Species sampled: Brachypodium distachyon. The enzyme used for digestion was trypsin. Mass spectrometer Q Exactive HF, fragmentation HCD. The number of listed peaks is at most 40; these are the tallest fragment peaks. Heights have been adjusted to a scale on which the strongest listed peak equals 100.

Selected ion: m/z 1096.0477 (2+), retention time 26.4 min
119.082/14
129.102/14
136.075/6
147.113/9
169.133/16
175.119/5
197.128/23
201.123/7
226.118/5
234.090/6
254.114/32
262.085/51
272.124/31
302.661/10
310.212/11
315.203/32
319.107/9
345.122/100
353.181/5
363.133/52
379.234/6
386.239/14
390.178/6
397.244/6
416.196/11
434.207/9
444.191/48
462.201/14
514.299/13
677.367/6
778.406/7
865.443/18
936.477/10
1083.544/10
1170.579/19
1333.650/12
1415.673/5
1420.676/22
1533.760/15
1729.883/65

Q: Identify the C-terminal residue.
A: K = lysine.

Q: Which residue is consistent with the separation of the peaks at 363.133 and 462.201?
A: The spacing of 99.068 matches valine (V), whose residue mass is 99.068.

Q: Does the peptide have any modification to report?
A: Yes. To be listed: carbamidomethylation on C2.

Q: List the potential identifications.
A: TC[+57.0215]TVPVLSYSFASTYGAAPAK
Confidence: 99%

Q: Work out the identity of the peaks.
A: 129.102 y1-H2O; 136.075 imm. Y; 147.113 y1; 169.133 int. VP-CO; 197.128 int. VP; 201.123 y2-NH3; 234.090 a2; 262.085 b2; 310.212 int. PVL; 315.203 y3; 345.122 b3-H2O; 363.133 b3; 386.239 y4; 397.244 int. TVPV; 434.207 a4; 444.191 b4-H2O; 462.201 b4; 514.299 y6; 677.367 y7; 778.406 y8; 865.443 y9; 936.477 y10; 1083.544 y11; 1170.579 y12; 1333.650 y13; 1420.676 y14; 1533.760 y15; 1729.883 y17

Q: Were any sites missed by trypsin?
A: Count: 0.

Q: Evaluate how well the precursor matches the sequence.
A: m/z calculated: 1096.0406. Resulting error: +6.5 ppm.